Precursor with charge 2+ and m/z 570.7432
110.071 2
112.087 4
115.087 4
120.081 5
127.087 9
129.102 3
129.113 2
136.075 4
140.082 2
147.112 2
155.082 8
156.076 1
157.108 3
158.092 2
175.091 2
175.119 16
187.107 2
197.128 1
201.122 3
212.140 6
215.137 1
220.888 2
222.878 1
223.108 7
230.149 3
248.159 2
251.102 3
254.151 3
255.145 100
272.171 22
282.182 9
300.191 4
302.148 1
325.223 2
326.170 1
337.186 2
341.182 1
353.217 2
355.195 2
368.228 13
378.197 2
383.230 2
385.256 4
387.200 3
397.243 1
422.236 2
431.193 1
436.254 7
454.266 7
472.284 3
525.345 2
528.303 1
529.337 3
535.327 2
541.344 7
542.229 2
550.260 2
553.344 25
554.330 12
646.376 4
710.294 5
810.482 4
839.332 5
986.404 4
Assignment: GPFEC[Carbamidomethyl]YPDR [98%]
PTMs: carbamidomethylation on C5 | Elemental formula: C50H69N13O16S | Theoretical neutral mass: 1139.4706 Da | Intensity explained: 20% | Order not fixed by the main ion series: P7-D8
Fragment ions:
175.12: y1
387.20: y3
550.26: y4
710.29: y5
839.33: y6
986.40: y7
542.23: y8++
155.08: b2
302.15: b3
431.19: b4
157.11: y1-H2O
158.09: y1-NH3
127.09: a2
112.09: immonium R-NH3
120.08: immonium F
129.11: immonium R
136.08: immonium Y

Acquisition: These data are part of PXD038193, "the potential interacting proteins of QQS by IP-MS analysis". The sample was prepared from Arabidopsis thaliana. Protease for the digest: trypsin. These are HCD spectra acquired on LTQ.